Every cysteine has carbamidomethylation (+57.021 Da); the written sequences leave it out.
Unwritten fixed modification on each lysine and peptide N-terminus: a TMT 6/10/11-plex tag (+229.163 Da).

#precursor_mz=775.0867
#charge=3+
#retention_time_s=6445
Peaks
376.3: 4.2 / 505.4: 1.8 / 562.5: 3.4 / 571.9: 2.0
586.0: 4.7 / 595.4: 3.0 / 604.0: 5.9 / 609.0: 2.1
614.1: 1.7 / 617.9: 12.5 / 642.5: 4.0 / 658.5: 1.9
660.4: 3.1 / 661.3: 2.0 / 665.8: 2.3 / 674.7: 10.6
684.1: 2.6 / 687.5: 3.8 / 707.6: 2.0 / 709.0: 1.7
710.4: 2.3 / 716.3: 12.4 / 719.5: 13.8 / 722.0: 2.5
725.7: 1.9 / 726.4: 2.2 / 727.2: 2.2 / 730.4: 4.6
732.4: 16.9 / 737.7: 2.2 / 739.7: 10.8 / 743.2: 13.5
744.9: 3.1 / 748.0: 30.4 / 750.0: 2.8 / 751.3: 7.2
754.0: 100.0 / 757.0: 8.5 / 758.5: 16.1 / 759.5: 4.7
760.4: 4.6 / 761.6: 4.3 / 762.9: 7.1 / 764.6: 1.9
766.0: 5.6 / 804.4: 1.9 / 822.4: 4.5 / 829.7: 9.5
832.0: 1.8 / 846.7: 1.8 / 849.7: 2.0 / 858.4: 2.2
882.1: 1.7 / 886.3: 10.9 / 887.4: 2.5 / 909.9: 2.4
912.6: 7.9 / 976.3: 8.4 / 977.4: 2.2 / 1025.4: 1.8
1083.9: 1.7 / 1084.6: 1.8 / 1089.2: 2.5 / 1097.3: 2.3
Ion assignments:
mz,ion
376.3,y1 +K
562.5,y2 +W
758.5,y4 +PV
829.7,y5 +A
976.3,y6 +M[Oxidation]
719.5,y10 2+
909.9,y14 2+
716.3,b5
886.3,b7 +GL
617.9,b10 2+ +PNH
674.7,b11 2+ +I
748.0,b12 2+ +M[Oxidation]
759.5,y4 M+1
887.4,b7 M+1
977.4,y6 M+1
Interpretation: GM[Oxidation]APNGLPNHIM[Oxidation]APVWK (confident, 99%)
Explained intensity: 34%
Bond coverage: 9 of 16
Taxon: Homo sapiens
Residues whose order the peaks leave open: G1-A3, P4-N5, G6-L7, P8-H10, P14-V15

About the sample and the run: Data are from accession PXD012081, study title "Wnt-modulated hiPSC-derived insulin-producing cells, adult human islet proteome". The material is from Homo sapiens. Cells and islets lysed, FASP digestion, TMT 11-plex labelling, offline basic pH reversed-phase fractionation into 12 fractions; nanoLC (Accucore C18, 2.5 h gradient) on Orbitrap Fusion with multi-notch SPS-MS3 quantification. Experimental condition: run type: fraction series; material: hiPSC-derived pancreatic endocrine cells and adult pancreatic islets (mixed in TMT pool); extract: basic pH reversed-phase peptide fraction. The protein sample was treated with trypsin for digestion. Instrument: Orbitrap Fusion; fragmentation: CID. Fragment tolerance: 0.5 m/z.